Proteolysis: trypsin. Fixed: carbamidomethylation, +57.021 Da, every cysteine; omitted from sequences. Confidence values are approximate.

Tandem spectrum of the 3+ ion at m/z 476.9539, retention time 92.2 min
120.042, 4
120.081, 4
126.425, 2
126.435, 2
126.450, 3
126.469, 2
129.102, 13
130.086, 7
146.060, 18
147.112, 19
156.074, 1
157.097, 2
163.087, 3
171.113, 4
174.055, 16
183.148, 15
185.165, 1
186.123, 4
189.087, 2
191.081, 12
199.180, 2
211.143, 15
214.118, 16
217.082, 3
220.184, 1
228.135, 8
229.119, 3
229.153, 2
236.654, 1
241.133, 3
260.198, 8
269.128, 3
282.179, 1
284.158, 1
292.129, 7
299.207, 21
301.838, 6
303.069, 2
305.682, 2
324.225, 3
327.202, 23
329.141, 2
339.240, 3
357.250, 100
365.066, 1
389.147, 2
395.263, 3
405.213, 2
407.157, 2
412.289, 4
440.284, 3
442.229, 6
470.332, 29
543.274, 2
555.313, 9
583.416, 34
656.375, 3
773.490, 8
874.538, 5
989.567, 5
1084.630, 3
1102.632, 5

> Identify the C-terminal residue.
Lysine, symbol K.

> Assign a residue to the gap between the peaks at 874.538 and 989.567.
The gap amounts to 115.029; the matching residue is aspartate (D) at residue mass 115.027.

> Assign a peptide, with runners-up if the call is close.
#1 IGGVLDTW[Trp->Kynurenin]LLPLK: 90%

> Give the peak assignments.
357.250 [y3], 583.416 [y5], 470.332 [y4], 327.202 [b4], 299.207 [a4], 147.112 [y1], 214.118 [int. GGV], 211.143 [int. LP], 183.148 [int. LP-CO], 129.102 [y1-H2O], 555.313 [b6], 228.135 [b3], 773.490 [y6], 260.198 [y2], 292.129 [int. TW[Trp->Kynurenin]], 130.086 [y1-NH3], 989.567 [y8], 874.538 [y7], 171.113 [b2], 412.289 [a5], 217.082 [int. DT], 229.119 [int. LD], 324.225 [int. LLP], 339.240 [y3-H2O], 440.284 [b5], 1084.630 [y9-H2O], 189.087 [int. DT-CO], 407.157 [int. DTW[Trp->Kynurenin]], 405.213 [int. TW[Trp->Kynurenin]L], 389.147 [int. DTW[Trp->Kynurenin]-H2O], 157.097 [int. GV]